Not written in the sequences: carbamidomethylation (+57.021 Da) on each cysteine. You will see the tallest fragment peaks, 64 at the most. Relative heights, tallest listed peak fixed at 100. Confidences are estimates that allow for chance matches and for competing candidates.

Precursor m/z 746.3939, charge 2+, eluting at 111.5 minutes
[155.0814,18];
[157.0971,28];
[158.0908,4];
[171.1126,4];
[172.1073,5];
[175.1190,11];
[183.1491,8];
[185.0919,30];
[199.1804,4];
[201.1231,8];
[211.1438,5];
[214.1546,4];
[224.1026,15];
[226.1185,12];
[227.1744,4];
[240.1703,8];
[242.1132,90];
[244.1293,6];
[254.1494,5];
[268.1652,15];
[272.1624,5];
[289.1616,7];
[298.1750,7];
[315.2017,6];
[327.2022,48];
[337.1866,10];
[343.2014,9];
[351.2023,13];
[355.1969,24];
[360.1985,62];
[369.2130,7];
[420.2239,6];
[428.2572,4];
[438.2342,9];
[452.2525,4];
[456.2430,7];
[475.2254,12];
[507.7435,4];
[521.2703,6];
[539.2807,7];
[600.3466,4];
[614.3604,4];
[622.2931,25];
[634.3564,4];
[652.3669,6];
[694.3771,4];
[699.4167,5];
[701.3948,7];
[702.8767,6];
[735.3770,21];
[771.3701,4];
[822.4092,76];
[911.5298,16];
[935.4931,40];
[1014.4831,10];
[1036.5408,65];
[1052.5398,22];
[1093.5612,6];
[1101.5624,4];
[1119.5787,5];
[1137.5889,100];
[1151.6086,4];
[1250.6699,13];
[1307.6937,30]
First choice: SPGLTTLSLFDAGGR
Confidence: high, 99%
Theoretical neutral mass: 1490.7729 Da
Mass error: +0.2 ppm
Bond coverage: 13 of 14
Source protein: Bacterial type II/III secretion system protein (SPO3087, Q5LNW6)
Residues: 91-105
Taxon: Ruegeria pomeroyi
Precursor neutral mass: 1490.773 Da
Stretches of unproven order: none
Marked peaks:
[155.0814,18] "int(PG)";
[157.0971,28] "a2";
[158.0908,4] "y1-NH3";
[171.1126,4] "int(GL)";
[172.1073,5] "?";
[175.1190,11] "y1";
[183.1491,8] "?";
[185.0919,30] "b2";
[199.1804,4] "?";
[201.1231,8] "int(LS)";
[211.1438,5] "?";
[214.1546,4] "?";
[224.1026,15] "b3-H2O";
[226.1185,12] "?";
[227.1744,4] "?";
[240.1703,8] "?";
[242.1132,90] "b3";
[244.1293,6] "?";
[254.1494,5] "int(GLT-H2O)";
[268.1652,15] "int(PGL)";
[272.1624,5] "int(GLT)";
[289.1616,7] "y3";
[298.1750,7] "?";
[315.2017,6] "?";
[327.2022,48] "a4";
[337.1866,10] "b4-H2O";
[343.2014,9] "?";
[351.2023,13] "?";
[355.1969,24] "b4";
[360.1985,62] "y4";
[369.2130,7] "int(PGLT)";
[420.2239,6] "?";
[428.2572,4] "?";
[438.2342,9] "b5-H2O";
[452.2525,4] "?";
[456.2430,7] "b5";
[475.2254,12] "y5";
[507.7435,4] "?";
[521.2703,6] "?";
[539.2807,7] "b6-H2O";
[600.3466,4] "?";
[614.3604,4] "?";
[622.2931,25] "y6";
[634.3564,4] "?";
[652.3669,6] "b7-H2O";
[694.3771,4] "?";
[699.4167,5] "?";
[701.3948,7] "?";
[702.8767,6] "y14²⁺";
[735.3770,21] "y7";
[771.3701,4] "?";
[822.4092,76] "y8";
[911.5298,16] "?";
[935.4931,40] "y9";
[1014.4831,10] "?";
[1036.5408,65] "y10";
[1052.5398,22] "?";
[1093.5612,6] "?";
[1101.5624,4] "?";
[1119.5787,5] "y11-H2O";
[1137.5889,100] "y11";
[1151.6086,4] "?";
[1250.6699,13] "y12";
[1307.6937,30] "y13"

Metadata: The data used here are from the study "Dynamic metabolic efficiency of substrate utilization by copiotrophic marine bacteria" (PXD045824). The study covers Alteromonas macleodii and Ruegeria pomeroyi DSS-3. Sample conditions: strain: DSS-3; material: cells; medium: acetate. The digest was prepared with trypsin. Note that the instrument was Orbitrap Fusion.